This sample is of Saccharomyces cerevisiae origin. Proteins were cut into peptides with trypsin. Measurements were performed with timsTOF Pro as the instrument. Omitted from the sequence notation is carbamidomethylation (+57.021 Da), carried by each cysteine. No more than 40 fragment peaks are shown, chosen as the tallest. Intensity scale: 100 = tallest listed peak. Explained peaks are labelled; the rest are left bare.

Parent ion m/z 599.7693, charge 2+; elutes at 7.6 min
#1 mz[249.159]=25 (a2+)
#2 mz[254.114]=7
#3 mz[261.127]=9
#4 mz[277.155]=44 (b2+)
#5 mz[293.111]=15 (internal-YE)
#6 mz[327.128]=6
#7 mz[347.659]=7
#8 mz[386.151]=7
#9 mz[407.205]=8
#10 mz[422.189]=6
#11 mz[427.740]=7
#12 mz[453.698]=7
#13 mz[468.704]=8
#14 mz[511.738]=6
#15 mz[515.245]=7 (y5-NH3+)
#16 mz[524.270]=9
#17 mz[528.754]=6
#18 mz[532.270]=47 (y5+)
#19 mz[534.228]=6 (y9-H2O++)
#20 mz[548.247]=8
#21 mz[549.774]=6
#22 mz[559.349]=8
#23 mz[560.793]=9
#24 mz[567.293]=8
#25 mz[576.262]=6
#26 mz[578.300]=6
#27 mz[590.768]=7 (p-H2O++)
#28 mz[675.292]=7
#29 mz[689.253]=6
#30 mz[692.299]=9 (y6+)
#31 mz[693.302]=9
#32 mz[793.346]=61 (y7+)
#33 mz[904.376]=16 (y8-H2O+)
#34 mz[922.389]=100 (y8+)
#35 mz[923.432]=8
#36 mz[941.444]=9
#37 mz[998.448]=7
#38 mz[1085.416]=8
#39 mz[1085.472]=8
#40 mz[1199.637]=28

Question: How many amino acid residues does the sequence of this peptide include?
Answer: 10 residues.

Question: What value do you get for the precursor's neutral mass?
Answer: (m/z − 1.00728) × 2 = 1197.524 Da.

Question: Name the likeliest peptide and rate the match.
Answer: LYETCPSSNK (confidence 0.90)

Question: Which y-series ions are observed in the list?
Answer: y5, y6, y7 and y8.

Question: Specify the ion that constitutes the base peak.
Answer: Assignment for m/z 922.389: y8+, i.e. the last 8 residues (ETCPSSNK), charge 1+.